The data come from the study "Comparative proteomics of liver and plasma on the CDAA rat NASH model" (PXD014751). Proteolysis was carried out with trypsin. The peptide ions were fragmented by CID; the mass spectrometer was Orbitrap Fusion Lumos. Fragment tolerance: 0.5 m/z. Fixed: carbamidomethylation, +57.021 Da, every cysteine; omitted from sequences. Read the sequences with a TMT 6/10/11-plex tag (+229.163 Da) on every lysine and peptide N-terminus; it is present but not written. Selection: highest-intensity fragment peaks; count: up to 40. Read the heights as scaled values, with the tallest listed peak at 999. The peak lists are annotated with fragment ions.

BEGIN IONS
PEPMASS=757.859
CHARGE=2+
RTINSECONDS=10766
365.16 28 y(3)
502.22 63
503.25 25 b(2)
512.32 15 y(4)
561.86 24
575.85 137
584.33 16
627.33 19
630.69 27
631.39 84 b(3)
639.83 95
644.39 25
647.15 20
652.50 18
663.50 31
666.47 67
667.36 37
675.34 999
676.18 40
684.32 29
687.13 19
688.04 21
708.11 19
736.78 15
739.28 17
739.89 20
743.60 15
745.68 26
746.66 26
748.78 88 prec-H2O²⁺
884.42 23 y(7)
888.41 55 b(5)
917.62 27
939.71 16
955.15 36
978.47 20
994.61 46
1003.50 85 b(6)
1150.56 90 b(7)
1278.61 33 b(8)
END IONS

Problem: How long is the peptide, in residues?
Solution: Number of residues: 10.

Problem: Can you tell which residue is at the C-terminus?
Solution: Phenylalanine, symbol F.

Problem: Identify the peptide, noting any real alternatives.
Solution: CIQEQDFQAF
Assignment confidence: secure, 99%

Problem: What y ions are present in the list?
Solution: y3, y4 and y7.

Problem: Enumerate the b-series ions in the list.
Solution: b2, b3, b5, b6, b7 and b8.

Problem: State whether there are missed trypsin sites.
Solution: Missed cleavages: none.